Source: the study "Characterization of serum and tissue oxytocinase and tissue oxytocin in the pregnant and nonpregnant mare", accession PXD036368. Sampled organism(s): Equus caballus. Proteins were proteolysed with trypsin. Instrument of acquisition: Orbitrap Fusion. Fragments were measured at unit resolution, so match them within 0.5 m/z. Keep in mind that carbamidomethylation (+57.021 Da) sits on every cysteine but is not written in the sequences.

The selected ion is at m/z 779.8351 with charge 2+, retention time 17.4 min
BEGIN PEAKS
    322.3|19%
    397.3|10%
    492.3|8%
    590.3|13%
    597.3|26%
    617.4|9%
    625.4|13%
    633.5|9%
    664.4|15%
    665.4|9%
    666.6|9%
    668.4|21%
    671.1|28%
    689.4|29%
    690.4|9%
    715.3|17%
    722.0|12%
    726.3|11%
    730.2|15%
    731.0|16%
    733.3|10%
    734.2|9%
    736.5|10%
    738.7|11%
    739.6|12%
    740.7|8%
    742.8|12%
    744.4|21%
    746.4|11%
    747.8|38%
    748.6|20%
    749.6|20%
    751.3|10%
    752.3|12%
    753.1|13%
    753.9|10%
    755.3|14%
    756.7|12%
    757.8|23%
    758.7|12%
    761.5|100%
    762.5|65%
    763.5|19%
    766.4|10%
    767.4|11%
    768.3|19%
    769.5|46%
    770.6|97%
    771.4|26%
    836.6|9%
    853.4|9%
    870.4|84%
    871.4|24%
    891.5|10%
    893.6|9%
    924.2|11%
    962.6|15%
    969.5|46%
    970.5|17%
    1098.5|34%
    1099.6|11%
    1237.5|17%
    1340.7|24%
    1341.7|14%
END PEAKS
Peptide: AM[Oxidation]GGGAEVTTACDFR
Confidence: 0.99
PTMs: oxidation on M2
Calculated monoisotopic mass: 1557.6552 Da
Precursor mass error: +0.3 ppm
Explained intensity: 47%
Bond coverage: 9 of 14
Neutral mass: 1557.656 Da
Identified fragments: y2 at 322.3, y4 at 597.3, y5 at 668.4, y6 at 769.5, y7 at 870.4, y8 at 969.5, y9 at 1098.5, y13 at 1340.7, y13²⁺ at 671.1, y14²⁺ at 744.4, b7 at 590.3, b8 at 689.4, b10 at 891.5, b11 at 962.6, b13 at 1237.5, y7-NH3 at 853.4, prec-H2O²⁺ at 770.6, b8 M+1 at 690.4, y7 M+1 at 871.4, y8 M+1 at 970.5, y9 M+1 at 1099.6, y13 M+1 at 1341.7